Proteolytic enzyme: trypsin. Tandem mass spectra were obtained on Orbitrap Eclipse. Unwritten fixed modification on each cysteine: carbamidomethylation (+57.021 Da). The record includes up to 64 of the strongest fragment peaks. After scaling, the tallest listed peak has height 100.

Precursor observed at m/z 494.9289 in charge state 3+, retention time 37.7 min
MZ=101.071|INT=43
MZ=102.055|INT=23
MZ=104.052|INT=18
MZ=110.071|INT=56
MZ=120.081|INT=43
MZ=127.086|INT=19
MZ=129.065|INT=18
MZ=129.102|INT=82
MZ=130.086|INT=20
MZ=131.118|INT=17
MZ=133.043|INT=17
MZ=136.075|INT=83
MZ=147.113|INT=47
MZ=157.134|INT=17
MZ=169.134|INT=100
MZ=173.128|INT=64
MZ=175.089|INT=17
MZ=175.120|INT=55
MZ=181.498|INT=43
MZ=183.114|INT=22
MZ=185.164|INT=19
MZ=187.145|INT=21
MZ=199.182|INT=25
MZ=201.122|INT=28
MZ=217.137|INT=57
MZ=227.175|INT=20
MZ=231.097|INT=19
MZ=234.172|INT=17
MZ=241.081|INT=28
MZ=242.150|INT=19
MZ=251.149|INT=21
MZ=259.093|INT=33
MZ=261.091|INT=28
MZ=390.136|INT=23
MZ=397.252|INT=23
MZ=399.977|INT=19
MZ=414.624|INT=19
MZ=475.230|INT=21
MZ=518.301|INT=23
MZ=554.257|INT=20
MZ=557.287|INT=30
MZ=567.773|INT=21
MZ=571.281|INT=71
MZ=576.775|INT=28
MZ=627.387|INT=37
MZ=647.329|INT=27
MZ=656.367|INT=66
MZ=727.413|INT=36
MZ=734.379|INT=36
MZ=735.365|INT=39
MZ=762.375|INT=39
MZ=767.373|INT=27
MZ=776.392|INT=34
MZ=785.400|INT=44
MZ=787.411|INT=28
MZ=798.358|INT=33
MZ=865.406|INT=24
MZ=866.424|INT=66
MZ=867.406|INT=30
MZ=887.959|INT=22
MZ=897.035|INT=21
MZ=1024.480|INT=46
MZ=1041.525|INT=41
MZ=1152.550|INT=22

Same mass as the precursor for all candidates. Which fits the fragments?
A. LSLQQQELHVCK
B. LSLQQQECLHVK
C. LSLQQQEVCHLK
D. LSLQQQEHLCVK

LSLQQQEVCHLK, listed as C. Matches (b and y ions) = 5 for A, 5 for B, 7 for C and 5 for D.

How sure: confident
Fragment annotation: 101.07: Imm-Q; 102.06: Imm-E; 110.07: Imm-H; 129.10: y1-H2O; 130.09: y1-NH3; 133.04: Imm-C(cam); 147.11: y1; 173.13: a2; 183.11: b2-H2O; 201.12: b2; 397.25: y3; 557.29: y4; 576.78: y9-NH3^2; 656.37: y5; 767.37: y6-H2O; 785.40: y6; 1024.48: y8-NH3; 1041.53: y8; 1152.55: y9-NH3